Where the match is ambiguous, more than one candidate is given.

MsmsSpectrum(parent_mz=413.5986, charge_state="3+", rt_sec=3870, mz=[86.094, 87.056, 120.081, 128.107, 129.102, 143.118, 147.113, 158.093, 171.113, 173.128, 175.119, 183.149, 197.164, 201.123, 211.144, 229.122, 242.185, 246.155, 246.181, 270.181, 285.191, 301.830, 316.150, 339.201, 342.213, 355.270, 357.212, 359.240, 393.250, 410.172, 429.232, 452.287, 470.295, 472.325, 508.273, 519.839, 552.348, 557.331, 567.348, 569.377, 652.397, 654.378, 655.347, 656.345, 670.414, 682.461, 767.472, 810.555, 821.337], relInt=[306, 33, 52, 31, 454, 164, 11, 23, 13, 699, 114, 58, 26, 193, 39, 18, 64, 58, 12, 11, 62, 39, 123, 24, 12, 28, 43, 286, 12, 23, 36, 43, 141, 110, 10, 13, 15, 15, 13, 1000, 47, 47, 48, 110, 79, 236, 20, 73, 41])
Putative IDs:
* SLDLKIPIIAR (99%)
Mods: none | Chemical formula: C57H103N15O15 | Calculated mass: 1237.7758 Da | Precursor error: -1.5 ppm | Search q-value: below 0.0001 | Protein: Succinate--CoA ligase [ADP-forming] subunit beta, mitochondrial (SMACR_00014, A0A8S8ZFW9) | Neutral mass: 1237.774 Da | Order not shown by the fragments: S1-L2
Interpreted peaks: y1-17 (158.093), a2 (173.128), y1 (175.119), int. IP-28 (183.149), b2 (201.123), int. IP (211.144), int. LK (242.185), y2 (246.155), y5^2 (285.191), b3 (316.150), y3-17 (342.213), int. LKI (355.270), int. DLK (357.212), y3 (359.240), b4 (429.232), int. LDLK (470.295), y4 (472.325), y9^2 (519.839), y5-17 (552.348), b5 (557.331), y5 (569.377), b6-18 (652.397), b6 (670.414), y6 (682.461), b7 (767.472), y7 (810.555)

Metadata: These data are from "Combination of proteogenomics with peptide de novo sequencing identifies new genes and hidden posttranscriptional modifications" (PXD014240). In terms of species, the sample is from Sordaria macrospora. The peptides result from digestion with trypsin.